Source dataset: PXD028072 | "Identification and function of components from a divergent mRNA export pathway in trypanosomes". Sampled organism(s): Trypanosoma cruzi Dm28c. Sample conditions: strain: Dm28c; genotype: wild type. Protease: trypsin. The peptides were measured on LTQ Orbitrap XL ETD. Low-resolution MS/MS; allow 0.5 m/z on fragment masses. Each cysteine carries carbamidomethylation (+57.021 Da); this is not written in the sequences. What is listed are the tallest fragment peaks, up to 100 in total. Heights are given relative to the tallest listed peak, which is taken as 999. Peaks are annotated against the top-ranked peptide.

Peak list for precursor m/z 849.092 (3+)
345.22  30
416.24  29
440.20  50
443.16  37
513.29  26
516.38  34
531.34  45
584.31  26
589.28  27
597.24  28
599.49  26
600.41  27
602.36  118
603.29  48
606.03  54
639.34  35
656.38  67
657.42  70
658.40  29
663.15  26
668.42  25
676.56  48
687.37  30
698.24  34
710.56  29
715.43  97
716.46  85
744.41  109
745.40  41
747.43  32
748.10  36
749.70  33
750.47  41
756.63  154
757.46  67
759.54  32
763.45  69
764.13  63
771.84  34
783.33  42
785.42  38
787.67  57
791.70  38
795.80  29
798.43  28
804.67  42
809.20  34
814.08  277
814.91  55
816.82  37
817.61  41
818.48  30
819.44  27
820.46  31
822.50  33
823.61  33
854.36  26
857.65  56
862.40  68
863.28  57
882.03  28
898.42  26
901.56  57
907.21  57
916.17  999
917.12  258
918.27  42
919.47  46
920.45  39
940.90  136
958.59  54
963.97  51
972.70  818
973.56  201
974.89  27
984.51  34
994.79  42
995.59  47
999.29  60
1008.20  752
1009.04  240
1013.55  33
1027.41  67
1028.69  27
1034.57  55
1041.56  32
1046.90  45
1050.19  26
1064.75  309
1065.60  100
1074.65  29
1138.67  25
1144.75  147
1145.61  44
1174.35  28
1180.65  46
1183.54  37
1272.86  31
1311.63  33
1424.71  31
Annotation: 531.34: b5, 584.31: b6-H2O, 602.36: b6, 603.29: b6 13C, 656.38: y13 2+, 657.42: y7, 658.40: y7 13C, 715.43: b7, 744.41: y8, 745.40: y8 13C, 756.63: y15 2+, 814.08: y16 2+, 862.40: b8, 916.17: y18 2+, 919.47: b9, 972.70: y19 2+, 1008.20: y20 2+, 1034.57: b10, 1064.75: y21 2+, 1144.75: y22 2+, 1311.63: y13, 1424.71: y14
Candidates, best first:
1. DAACLALFGDSITTDHISPAGTIAK (99%)
Molecular formula: C110H177N29O38S
Theoretical neutral mass: 2544.2530 Da
Explained intensity: 53%
Cleavages seen: 12 of 24
Source protein: Aconitate hydratase (TCDM_02343, V5B6G9)
Taxon: Trypanosoma cruzi